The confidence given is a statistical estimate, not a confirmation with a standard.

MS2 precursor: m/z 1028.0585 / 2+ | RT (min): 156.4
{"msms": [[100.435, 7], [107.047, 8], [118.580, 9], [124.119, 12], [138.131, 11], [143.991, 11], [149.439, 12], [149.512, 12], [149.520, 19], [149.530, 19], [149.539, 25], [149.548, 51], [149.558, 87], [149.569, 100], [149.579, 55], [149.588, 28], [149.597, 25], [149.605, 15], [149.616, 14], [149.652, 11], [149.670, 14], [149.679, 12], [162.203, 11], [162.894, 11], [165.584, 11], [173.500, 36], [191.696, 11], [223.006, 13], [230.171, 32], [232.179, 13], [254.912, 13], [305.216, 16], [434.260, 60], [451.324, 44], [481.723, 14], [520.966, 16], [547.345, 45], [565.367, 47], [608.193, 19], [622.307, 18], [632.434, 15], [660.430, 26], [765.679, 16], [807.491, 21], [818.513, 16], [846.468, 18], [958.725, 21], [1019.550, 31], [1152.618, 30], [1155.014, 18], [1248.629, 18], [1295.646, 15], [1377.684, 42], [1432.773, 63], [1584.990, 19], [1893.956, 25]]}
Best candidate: [TMTpro]-ELLNESEEEINK[TMTpro] - 99%
Mods: a TMTpro tag on the N-terminus and a TMTpro tag on K12; Formula: C76[13C]14H149N17[15N]4O32; Intensity explained: 29%; Bonds covered: 8 of 11; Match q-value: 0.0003; Protein: Kinetochore protein NDC80 homolog (Ndc80, Q9D0F1); Protein positions: 463-474; Protein's organism: Mus musculus
Marked peaks: y1 +K[TMTpro] (451.324); y2 +N (565.367); y4 +EI (807.491); y7 +SEE (1152.618); b1 +[TMTpro]-E (434.260); b2 +L (547.345); b3 +L (660.430); b8 (1248.629); b9 +E (1377.684); a3 (632.434); precursor-NH3 2+ (1019.550); intact tag (305.216)

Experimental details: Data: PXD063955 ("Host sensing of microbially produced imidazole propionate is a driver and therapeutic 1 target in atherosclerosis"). Origin (species): Mus musculus. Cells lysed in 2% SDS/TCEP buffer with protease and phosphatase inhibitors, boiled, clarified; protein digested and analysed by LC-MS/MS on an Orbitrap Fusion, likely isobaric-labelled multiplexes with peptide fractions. The protease here was trypsin. Instrument used: Orbitrap Fusion. Fragmentation used: HCD.